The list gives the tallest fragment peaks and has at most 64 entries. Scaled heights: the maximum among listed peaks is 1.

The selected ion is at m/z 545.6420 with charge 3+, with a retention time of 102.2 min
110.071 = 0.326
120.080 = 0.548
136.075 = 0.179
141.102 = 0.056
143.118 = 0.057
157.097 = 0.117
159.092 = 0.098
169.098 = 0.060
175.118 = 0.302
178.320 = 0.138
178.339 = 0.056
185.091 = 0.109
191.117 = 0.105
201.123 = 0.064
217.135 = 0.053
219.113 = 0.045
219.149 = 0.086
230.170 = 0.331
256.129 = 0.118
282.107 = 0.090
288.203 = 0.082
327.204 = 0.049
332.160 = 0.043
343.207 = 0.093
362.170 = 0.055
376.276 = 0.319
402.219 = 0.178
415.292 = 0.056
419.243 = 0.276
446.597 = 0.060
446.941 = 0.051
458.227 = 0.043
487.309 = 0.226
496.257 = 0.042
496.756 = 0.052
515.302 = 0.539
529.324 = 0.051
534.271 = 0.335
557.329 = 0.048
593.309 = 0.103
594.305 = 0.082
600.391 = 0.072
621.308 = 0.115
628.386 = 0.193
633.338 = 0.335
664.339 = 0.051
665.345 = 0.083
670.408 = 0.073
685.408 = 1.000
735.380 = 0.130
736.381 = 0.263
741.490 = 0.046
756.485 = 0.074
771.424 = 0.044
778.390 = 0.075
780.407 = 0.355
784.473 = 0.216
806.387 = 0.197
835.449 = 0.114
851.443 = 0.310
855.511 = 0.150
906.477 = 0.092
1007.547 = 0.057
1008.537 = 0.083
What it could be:
1) (tmt)-DGLIGVAFVDMLR, probability 99%
Modified residues: a TMT 6/10/11-plex tag on the N-terminus; Chemical formula: C71[13C]4H124N17[15N]O20S; Precursor error: -1.4 ppm; Intensity explained: 59%; Cleavages seen: 11 of 12; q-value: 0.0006; Protein match: ATP-citrate synthase (ACLY, P53396); Organism: Homo sapiens; Measured neutral mass: 1633.904 Da; Cleavage: one end was not made by the enzyme; Residues the ladder does not order: D1-G2
Labelled peaks:
175.118,y1
288.203,y2
419.243,y3
534.271,y4
633.338,y5
780.407,y6
851.443,y7
402.219,b2
515.302,b3
628.386,b4
685.408,b5
784.473,b6
855.511,b7
487.309,a3
600.391,a4
756.485,a6
157.097,internal GV
191.117,internal AF-CO
219.113,internal AF
362.170,internal FVD
120.080,Imm-F
230.170,whole tag

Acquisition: The sample analysed here came from Homo sapiens. The sample: material: cultured cells. Digested with trypsin. Spectra were recorded on Orbitrap Fusion Lumos using HCD fragmentation.